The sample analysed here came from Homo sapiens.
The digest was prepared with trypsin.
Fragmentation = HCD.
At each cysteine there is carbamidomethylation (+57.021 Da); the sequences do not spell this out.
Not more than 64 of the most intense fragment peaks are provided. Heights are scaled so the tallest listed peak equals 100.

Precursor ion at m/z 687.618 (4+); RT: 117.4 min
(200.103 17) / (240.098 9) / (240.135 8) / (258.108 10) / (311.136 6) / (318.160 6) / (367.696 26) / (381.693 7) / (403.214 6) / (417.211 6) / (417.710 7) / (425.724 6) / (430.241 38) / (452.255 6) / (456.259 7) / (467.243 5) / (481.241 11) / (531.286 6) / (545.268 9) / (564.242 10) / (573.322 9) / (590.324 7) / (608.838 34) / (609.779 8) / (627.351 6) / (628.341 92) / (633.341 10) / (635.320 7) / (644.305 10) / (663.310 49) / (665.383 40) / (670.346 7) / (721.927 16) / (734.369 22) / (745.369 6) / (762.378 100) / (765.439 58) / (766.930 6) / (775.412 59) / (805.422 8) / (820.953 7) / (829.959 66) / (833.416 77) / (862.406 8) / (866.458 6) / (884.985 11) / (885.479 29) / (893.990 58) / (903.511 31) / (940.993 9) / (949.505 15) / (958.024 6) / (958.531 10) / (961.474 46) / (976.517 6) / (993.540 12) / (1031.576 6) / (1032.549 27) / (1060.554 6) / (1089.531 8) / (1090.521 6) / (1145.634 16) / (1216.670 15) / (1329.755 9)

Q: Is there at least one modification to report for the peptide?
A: No, none.

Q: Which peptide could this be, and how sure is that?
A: {"YERDVVAQQESILALEKFPTPASR": "high"}

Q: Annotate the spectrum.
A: internal-AQ = 200.10; internal-QE-H2O = 240.10; internal-QE = 258.11; b6 2+ = 381.69; b7 2+ = 417.21; y4 = 430.24; y8 2+ = 452.26; b8 2+ = 481.24; y5 = 531.29; b9 2+ = 545.27; b4 = 564.24; y10 2+ = 573.32; y11 2+ = 608.84; y6 = 628.34; a5 = 635.32; b11-H2O 2+ = 644.31; b5 = 663.31; y12 2+ = 665.38; y13 2+ = 721.93; b6 = 762.38; y14 2+ = 765.44; y7 = 775.41; a7 = 805.42; y15-H2O 2+ = 820.95; y15 2+ = 829.96; b7 = 833.42; y16-H2O 2+ = 884.99; y16 2+ = 893.99; y8 = 903.51; y17-NH3 2+ = 949.51; y17 2+ = 958.02; y17 2+ isotope = 958.53; b8 = 961.47; y18 2+ = 993.54; y9 = 1032.55; b18 2+ = 1060.55; b9 = 1089.53; y10 = 1145.63; y11 = 1216.67; y12 = 1329.76

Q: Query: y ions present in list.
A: y4, y5, y6, y7, y8, y9, y10, y11, y12, y13, y14, y15, y16, y17 and y18.

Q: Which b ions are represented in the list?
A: b4, b5, b6, b7, b8, b9 and b18.